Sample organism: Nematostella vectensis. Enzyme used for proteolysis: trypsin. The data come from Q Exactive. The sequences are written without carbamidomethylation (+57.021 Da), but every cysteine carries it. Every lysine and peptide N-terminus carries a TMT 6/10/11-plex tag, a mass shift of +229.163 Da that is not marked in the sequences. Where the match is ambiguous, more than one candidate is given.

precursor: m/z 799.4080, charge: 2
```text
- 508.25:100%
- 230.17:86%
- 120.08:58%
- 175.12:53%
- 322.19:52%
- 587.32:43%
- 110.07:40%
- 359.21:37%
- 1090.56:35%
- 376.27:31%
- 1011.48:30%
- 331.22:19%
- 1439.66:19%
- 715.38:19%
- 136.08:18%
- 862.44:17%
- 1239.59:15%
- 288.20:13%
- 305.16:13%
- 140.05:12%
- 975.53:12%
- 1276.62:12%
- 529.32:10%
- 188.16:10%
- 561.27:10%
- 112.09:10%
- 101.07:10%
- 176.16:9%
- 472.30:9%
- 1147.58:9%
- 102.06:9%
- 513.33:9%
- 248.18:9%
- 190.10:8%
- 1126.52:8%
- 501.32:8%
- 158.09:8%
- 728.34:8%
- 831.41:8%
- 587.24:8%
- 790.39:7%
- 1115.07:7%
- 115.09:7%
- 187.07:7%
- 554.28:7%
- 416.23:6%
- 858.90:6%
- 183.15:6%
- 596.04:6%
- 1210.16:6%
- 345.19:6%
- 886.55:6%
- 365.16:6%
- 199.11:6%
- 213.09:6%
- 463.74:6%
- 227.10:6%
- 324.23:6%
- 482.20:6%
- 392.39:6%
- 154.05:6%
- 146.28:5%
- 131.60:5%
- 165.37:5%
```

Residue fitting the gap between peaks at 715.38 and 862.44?
Gap of 147.06 observed, consistent with residue mass 147.07 for phenylalanine (F).

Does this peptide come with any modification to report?
Yes. Modification list: deamidation on N7.

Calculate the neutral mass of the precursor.
First m/z − 1.00728, then × 2: 1596.801 Da.

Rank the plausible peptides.
ELDQFLN[Deamidated]GEFR, probability 0.99

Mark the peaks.
Q immonium 101.07
E immonium 102.06
R-NH3 immonium 112.09
F immonium 120.08
y1-NH3 158.09
y1 175.12
internal GE 187.07
intact tag 230.17
y2-NH3 305.16
y2 322.19
a1 331.22
b1 359.21
b2 472.30
y4 508.25
b3 587.32
b4 715.38
prec-H2O++ 790.39
b5 862.44
b6 975.53
y8 1011.48
b7 1090.56
y9 1126.52
b8 1147.58
y10 1239.59
b9 1276.62

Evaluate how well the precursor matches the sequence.
The error is +1.7 ppm relative to the theoretical m/z of 799.4066.

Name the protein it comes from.
Argonaute 2 (U3MH35), residues 378 to 388 (other genes whose proteins hold it: 1).

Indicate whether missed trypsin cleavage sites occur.
No site was missed.